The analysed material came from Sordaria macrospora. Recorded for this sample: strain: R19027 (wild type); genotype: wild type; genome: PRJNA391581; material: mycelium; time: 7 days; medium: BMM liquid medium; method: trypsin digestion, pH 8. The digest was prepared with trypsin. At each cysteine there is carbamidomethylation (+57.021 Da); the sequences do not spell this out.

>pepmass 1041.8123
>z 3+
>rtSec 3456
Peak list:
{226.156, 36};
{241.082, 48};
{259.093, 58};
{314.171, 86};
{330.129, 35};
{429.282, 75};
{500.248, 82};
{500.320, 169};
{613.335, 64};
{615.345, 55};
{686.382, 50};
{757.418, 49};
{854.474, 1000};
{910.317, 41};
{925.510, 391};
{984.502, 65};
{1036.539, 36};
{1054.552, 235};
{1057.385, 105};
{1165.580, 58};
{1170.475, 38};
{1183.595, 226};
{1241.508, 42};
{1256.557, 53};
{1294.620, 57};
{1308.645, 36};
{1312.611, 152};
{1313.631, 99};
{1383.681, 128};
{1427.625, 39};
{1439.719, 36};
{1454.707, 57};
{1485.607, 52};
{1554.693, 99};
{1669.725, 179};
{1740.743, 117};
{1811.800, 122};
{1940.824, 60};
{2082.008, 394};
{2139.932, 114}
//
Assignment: AIEWLFSHPDDDGADAAEEEAPAADAGPKK
Confidence in the match: 99%
Mods: none | Elemental formula: C136H199N35O50 | Theoretical neutral mass: 3122.4105 Da | Error: +1.5 ppm | Matched intensity: 81% | Bond coverage: 17 of 29 | Source protein: Ubiquitin carboxyl-terminal hydrolase (SMACR_09023, A0A8S8ZXH7) | Position in protein: 686-715 | Taxon: Sordaria macrospora | Observed mass: 3122.415 Da
What each peak is:
- y9, 854.47
- y10, 925.51
- y11, 1054.55
- y12, 1183.60
- b15, 1669.73
- y5, 500.32
- y26++, 1312.61
- y14, 1383.68
- b17, 1811.80
- b16, 1740.74
- y22, 2139.93
- b14, 1554.69
- b3, 314.17
- b4, 500.25
- y4, 429.28
- b8, 984.50
- b5, 613.34
- b18, 1940.82
- EE internal, 259.09
- y12-H2O, 1165.58
- y15, 1454.71
- y13-H2O, 1294.62
- y6, 615.35
- y7, 686.38
- y8, 757.42
- EE-H2O internal, 241.08
- PK internal, 226.16
- y11-H2O, 1036.54
- AEE internal, 330.13